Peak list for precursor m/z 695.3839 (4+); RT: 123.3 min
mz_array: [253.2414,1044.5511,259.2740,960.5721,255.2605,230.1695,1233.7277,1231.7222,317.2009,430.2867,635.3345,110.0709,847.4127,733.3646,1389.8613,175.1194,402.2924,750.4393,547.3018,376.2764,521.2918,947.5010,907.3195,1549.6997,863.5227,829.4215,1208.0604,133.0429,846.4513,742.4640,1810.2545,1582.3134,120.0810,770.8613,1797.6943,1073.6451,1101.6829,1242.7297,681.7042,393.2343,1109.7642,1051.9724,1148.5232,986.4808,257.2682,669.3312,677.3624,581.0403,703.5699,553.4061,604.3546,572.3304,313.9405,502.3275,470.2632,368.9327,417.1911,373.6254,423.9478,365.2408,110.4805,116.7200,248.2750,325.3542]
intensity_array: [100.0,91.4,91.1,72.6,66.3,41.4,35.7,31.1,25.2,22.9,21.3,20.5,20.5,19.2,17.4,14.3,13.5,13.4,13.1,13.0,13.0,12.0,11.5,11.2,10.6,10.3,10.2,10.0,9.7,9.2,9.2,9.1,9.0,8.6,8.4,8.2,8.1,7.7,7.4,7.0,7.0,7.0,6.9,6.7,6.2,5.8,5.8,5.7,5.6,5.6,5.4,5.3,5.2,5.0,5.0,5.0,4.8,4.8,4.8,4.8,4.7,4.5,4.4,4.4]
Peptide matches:
* (tmt)-YQNPDRFQVK(tmt)PTLGELC(cam)VR: high
Mods: a TMT 6/10/11-plex tag on the N-terminus, a TMT 6/10/11-plex tag on K10 and carbamidomethylation on C17 | Calculated monoisotopic mass: 2777.5052 Da | Mass error: +0.4 ppm | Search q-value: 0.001 | Protein match: Spermatogenesis-associated protein 4 (MGAL_10B010833, A0A8B6BNQ4) | Residues: 179-197 | Species: Mytilus galloprovincialis | Neutral mass: 2777.506 Da
Identified fragments: 120.0810 is immonium F; 133.0429 is immonium C(cam); 175.1194 is y1; 230.1695 is tag ion; 365.2408 is a1; 393.2343 is b1; 417.1911 is y3-NH3; 521.2918 is b2; 547.3018 is y4; 635.3345 is b3; 733.3646 is y6; 829.4215 is y7-NH3; 846.4513 is y7; 847.4127 is b5; 947.5010 is y8; 986.4808 is b6-NH3; 1044.5511 is y9

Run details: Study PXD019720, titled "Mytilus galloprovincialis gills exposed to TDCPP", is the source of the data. The sample comes from Mytilus galloprovincialis. Digestion was done with trypsin. Data acquired on LTQ Orbitrap Elite.